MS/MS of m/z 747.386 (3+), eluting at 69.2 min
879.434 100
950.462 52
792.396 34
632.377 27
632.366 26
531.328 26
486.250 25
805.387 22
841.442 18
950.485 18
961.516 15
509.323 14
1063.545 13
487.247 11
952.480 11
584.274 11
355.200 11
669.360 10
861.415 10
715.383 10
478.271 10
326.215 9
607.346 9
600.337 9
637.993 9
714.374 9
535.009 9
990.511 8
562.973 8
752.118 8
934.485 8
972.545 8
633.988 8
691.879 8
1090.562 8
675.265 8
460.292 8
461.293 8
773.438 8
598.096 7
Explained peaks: y4 460.292, y5 +A 531.328, y6 +T 632.377, y7 +C[+57.0215] 792.396, y8 +S 879.434, y9 +A 950.462, y10 +L 1063.545, y18²⁺ 961.516, b7 805.387, b10 +LAT 1090.562, y8-H2O 861.415, b6-NH3 675.265, int. PFEIL 600.337
Proposed peptide: GFNPFEILATSLASC[+57.0215]TAATLR
Probability: 99%
Monoisotopic mass: 2239.1307 Da
Cleavages seen: 10 of 20
Precursor neutral mass: 2239.136 Da
Residues the ladder does not order: G1-N3, P4-I7, L8-T10, A18-R21

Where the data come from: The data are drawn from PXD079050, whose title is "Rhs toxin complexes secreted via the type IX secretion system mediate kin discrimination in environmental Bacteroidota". Material from Chryseobacterium nematophagum was analysed. Sample details: material: culture supernatant (secreted proteins); genotype: wild type; time: overnight culture; extract: TCA precipitation. Cleavage enzyme: trypsin. Instrument | timsTOF HT.